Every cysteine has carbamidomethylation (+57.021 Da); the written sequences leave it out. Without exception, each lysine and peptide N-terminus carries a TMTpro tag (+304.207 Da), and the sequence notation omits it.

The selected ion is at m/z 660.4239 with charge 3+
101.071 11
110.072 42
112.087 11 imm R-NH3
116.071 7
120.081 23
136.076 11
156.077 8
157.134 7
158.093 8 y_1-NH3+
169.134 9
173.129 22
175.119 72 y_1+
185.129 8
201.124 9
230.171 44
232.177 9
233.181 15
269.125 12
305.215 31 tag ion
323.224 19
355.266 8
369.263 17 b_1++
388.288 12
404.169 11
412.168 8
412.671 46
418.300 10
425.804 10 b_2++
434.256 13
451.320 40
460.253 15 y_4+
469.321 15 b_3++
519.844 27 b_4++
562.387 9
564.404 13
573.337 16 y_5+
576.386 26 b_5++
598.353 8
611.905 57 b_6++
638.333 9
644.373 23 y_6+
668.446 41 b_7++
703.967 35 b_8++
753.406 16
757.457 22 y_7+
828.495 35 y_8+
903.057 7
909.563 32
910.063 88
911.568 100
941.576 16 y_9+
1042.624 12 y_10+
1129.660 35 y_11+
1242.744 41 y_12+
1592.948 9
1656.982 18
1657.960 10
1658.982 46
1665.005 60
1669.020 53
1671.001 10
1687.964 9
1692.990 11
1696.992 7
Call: KLSTIALALGVER
Estimated probability: 99%
Alternative assignments: none close
PTMs: only the fixed ones
Chemical formula: C77[13C]14H161N19[15N]4O24
Monoisotopic mass: 1978.2436 Da
Precursor error: +3.2 ppm
Share of listed intensity explained: 38%
Neutral mass: 1978.250 Da
Order taken from the database: G10-E12

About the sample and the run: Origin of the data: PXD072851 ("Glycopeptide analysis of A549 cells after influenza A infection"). Conditions of this sample: organism: Homo sapiens; influenza A virus; strain: A549; material: cells; fraction: F13. Protein digestion was performed with trypsin. Precursor fragmentation: HCD.